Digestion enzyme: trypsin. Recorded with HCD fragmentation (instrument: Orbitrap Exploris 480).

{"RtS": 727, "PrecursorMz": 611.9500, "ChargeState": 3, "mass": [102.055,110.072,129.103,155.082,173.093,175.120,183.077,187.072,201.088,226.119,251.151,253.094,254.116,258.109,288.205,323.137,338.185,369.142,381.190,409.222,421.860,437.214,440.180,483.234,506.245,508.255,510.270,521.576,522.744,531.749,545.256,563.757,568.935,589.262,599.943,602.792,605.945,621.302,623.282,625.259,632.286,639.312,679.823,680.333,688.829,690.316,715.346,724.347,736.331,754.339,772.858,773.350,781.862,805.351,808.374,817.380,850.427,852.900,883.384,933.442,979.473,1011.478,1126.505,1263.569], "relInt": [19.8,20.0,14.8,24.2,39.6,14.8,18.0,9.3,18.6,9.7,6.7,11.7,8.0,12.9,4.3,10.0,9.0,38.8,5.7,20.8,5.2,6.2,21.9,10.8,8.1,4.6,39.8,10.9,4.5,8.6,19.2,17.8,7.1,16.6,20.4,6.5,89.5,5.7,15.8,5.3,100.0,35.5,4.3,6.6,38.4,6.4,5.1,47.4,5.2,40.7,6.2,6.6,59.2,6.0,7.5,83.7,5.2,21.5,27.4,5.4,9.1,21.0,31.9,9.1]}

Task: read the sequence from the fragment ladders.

The precursor appears at m/z 611.9500 with charge 3+; its neutral mass is 1832.828 Da.

Start at 19.018 (water plus a proton) and follow the y series from the C-terminus:
y1 175.120: +156.102 = R
y2 338.185: +163.065 = Y
y3 409.222: +71.037 = A
y4 510.270: +101.048 = T
y5 639.312: +129.042 = E
y6 754.339: +115.027 = D
y7 883.384: +129.045 = E
y8 1011.478: +128.094 = K
y9 1126.505: +115.027 = D
y10 1263.569: +137.064 = H
Between the last y ion and the whole peptide (MH+): 570.27 = a gap of unknown composition

Putting the steps together: (570.27 Da)HDKEDETAYR. This is not a full sequence.

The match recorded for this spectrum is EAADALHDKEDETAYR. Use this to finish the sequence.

- EAADAL: calculated 570.265, observed 570.27
Total: 1832.818 Da calculated, 1832.828 Da from the precursor.

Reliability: 99%
Annotation: a(1) = 102.06, immonium H = 110.07, a(2) = 173.09, y(1) = 175.12, b(2)-H2O = 183.08, internal AD = 187.07, b(2) = 201.09, internal LH = 251.15, internal HD = 253.09, b(3)-H2O = 254.12, internal AAD = 258.11, y(2) = 338.19, b(4)-H2O = 369.14, internal HDK = 381.19, y(3) = 409.22, internal DALH = 437.21, b(5)-H2O = 440.18, y(8)++ = 506.25, y(4) = 510.27, y(13)+++ = 521.58, b(10)-H2O++ = 531.75, y(14)+++ = 545.26, y(9)++ = 563.76, y(15)+++ = 568.94, b(11)-H2O++ = 589.26, precursor-H2O+++ = 605.95, y(5)-H2O = 621.30, y(10)-H2O++ = 623.28, y(10)++ = 632.29, y(5) = 639.31, y(11)-H2O++ = 679.82, y(11)++ = 688.83, y(12)-H2O++ = 715.35, y(12)++ = 724.35, y(6)-H2O = 736.33, y(6) = 754.34, y(13)-H2O++ = 772.86, y(13)-NH3++ = 773.35, y(13)++ = 781.86, b(8)-H2O = 805.35, y(14)-H2O++ = 808.37, y(14)++ = 817.38, y(15)++ = 852.90, y(7) = 883.38, b(9)-H2O = 933.44, y(8) = 1011.48, y(9) = 1126.51, y(10) = 1263.57